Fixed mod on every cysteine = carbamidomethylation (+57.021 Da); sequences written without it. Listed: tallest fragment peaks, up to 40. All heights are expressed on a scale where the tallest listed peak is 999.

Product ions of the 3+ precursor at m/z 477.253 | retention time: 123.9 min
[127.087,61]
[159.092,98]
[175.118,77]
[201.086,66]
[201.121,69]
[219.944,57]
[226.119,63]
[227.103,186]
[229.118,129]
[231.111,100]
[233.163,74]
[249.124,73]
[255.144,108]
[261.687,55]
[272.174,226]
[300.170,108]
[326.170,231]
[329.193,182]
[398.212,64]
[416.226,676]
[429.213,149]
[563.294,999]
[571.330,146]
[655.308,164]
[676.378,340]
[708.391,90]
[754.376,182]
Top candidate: WLEPEVLFSGPR, very strong, 99%
Intensity explained: 84%; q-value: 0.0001; Protein: Retinoid isomerohydrolase (RPE65, Q16518); Cleavage: one end was not made by the enzyme
Annotated peaks:
[127.087,61] = ?
[159.092,98] = imm(W)
[175.118,77] = y1
[201.086,66] = ?
[201.121,69] = internal-EV-CO
[219.944,57] = ?
[226.119,63] = ?
[227.103,186] = internal-EP
[229.118,129] = internal-EV
[231.111,100] = ?
[233.163,74] = ?
[249.124,73] = ?
[255.144,108] = y2-NH3
[261.687,55] = ?
[272.174,226] = y2
[300.170,108] = b2
[326.170,231] = internal-PEV
[329.193,182] = y3
[398.212,64] = y4-H2O
[416.226,676] = y4
[429.213,149] = b3
[563.294,999] = y5
[571.330,146] = ?
[655.308,164] = b5
[676.378,340] = y6
[708.391,90] = ?
[754.376,182] = b6

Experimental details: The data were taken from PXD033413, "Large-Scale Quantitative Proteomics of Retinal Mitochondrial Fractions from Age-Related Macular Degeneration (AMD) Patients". The sample material stems from Homo sapiens. Sample details: material: retinal pigment epithelium, organelle-enriched fraction; clinical group: early AMD (Minnesota Grading System stage 2). Proteolytic enzyme: trypsin. Instrument of acquisition: Orbitrap Fusion Lumos.